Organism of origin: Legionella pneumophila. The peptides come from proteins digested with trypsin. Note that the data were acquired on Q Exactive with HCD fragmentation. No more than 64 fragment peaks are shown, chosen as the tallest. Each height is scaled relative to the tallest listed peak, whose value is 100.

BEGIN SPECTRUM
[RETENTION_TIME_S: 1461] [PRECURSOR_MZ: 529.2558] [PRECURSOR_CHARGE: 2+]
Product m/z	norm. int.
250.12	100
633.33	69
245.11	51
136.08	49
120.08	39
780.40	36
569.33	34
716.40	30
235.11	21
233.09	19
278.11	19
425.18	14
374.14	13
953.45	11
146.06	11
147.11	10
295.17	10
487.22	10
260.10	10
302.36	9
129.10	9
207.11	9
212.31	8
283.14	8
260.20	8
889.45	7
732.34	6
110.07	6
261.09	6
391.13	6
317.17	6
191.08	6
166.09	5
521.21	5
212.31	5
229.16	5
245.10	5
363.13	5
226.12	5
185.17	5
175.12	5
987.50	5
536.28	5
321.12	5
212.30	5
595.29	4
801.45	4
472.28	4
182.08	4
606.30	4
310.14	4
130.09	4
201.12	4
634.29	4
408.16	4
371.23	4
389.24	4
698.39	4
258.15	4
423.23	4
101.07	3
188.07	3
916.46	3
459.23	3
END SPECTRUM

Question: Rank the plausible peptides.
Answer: NYFPM(ox)Q(deam)IK [0.99]

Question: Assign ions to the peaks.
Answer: 147.11: y1; 260.20: y2; 389.24: y3; 536.28: y4; 633.33: y5; 317.17: y5++; 780.40: y6; 278.11: b2; 425.18: b3; 129.10: y1-H2O; 130.09: y1-NH3; 371.23: y3-H2O; 472.28: y4-CH4SO; 569.33: y5-CH4SO; 716.40: y6-CH4SO; 260.10: b2-H2O; 261.09: b2-NH3; 408.16: b3-NH3; 250.12: a2; 245.10: internal-PM(ox); 374.14: internal-PM(ox)Q(deam); 487.22: internal-PM(ox)Q(deam)I; 521.21: internal-FPM(ox)Q(deam); 120.08: Imm-F; 136.08: Imm-Y